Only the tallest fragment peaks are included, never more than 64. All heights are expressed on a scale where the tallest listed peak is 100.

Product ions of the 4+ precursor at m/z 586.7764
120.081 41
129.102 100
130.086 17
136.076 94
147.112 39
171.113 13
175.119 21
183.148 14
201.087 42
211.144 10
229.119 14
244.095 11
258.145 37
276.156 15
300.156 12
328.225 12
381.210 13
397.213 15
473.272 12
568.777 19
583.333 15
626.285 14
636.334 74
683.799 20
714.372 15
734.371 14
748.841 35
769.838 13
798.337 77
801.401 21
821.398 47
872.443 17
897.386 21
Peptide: KLGSSYLGGDDDSDLSSKQDEK, firm, 99%
Chemical formula: C96H154N26O42
Share of listed intensity explained: 67%
Cleavages seen: 11 of 21
Protein: Methyltransferase (LOC104649397, A0A3Q7I7C2)
Position in protein: 51-72
Species: Solanum lycopersicum
Annotated peaks:
120.081 41 n/a
129.102 100 y1-H2O
130.086 17 y1-NH3
136.076 94 Y immonium
147.112 39 y1
171.113 13 int LG
175.119 21 n/a
183.148 14 n/a
201.087 42 n/a
211.144 10 n/a
229.119 14 int DL
244.095 11 int QD
258.145 37 y2-H2O
276.156 15 y2
300.156 12 n/a
328.225 12 n/a
381.210 13 n/a
397.213 15 n/a
473.272 12 b5
568.777 19 y10++
583.333 15 n/a
626.285 14 y11++
636.334 74 b6
683.799 20 y12++
714.372 15 n/a
734.371 14 y6
748.841 35 n/a
769.838 13 y14++
798.337 77 y15++
801.401 21 n/a
821.398 47 y7
872.443 17 n/a
897.386 21 n/a

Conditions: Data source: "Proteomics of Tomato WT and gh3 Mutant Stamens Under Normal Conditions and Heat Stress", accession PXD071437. The origin of the sample is Solanum lycopersicum. The enzyme used for digestion was trypsin. Tandem mass spectra were obtained on Q Exactive.